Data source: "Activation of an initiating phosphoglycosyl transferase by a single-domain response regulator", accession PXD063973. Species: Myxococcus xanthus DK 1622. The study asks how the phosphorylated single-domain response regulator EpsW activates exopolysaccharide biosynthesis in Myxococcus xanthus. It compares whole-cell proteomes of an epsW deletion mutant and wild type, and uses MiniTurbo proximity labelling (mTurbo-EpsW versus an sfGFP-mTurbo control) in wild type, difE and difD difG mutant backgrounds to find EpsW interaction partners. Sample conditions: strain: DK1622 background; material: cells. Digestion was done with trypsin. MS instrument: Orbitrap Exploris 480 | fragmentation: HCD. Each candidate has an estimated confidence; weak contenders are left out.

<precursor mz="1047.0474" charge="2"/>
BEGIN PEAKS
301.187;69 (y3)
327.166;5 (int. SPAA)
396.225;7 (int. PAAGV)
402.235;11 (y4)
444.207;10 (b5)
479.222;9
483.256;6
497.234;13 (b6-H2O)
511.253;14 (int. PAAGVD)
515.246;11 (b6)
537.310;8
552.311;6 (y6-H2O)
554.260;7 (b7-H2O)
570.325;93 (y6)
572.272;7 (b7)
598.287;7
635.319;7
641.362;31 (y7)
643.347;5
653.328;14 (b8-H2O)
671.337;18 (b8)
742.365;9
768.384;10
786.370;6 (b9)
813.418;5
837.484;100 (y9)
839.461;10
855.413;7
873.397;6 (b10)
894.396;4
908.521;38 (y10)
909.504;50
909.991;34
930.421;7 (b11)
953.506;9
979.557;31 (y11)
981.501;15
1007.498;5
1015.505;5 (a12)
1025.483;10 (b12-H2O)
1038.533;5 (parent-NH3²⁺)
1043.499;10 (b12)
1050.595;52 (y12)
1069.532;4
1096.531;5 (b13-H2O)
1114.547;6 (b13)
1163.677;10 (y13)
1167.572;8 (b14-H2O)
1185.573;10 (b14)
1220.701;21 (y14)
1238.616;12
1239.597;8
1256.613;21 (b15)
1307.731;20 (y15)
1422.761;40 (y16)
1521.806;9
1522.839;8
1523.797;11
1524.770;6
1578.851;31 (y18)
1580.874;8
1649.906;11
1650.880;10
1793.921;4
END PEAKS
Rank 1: TSSPAAGVDSGIAAAPVAPATPGK (secure)
Chemical formula: C90H149N25O32 | Monoisotopic mass: 2092.0800 Da | Precursor mass error: +0.1 ppm | Matched intensity: 72% | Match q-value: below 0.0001 | Protein match: Uncharacterized protein (MXAN_5162, Q1D208) | Protein positions: 59-82 | Organism: Myxococcus xanthus | Neutral mass: 2092.080 Da